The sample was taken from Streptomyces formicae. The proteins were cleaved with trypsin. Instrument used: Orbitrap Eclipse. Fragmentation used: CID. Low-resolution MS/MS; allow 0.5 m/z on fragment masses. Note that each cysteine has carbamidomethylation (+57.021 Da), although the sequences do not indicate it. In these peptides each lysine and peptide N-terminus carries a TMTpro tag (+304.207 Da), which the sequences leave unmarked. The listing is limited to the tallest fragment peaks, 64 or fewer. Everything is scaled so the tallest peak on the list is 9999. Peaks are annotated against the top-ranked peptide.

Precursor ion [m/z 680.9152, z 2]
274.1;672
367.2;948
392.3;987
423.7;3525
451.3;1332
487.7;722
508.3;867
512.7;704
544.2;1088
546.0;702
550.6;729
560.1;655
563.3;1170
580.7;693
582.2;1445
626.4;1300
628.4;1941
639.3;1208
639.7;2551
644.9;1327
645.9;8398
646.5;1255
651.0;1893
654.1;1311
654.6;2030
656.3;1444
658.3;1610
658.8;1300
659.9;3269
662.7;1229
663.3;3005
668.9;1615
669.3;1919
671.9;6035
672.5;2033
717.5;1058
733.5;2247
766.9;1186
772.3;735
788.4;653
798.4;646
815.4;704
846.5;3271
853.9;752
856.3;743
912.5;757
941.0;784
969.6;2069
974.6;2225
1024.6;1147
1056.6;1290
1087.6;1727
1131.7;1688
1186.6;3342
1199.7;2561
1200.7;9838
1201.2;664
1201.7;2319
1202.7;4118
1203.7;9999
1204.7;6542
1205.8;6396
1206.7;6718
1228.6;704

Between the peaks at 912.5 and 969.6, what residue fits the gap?
For a gap of 57.1, the match is glycine (G), with residue mass 57.0.

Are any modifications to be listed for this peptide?
No reportable modification.

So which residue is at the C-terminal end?
R (arginine).

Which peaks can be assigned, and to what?
y2 +VR	274.1
y5 +LQI	628.4
y7 +LG	798.4
y8 +N	912.5
y9 +G	969.6
b1 +S	392.3
b3 +GN	563.3
b5 +LG	733.5
b6 +L	846.5
b7 +Q	974.6
b8 +I	1087.6
b9 +V	1186.6
b4-H2O	658.3
precursor-H2O++	671.9

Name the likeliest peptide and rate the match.
SGNLGLQIVR
Assignment confidence: very high, 99%
Alternatives: none in contention

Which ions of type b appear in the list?
b1, b3, b5, b6, b7, b8 and b9.

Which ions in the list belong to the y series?
y2, y5, y7, y8 and y9.

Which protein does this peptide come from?
histidine kinase (KY5_5367, A0A291QG16), residues 446 to 455.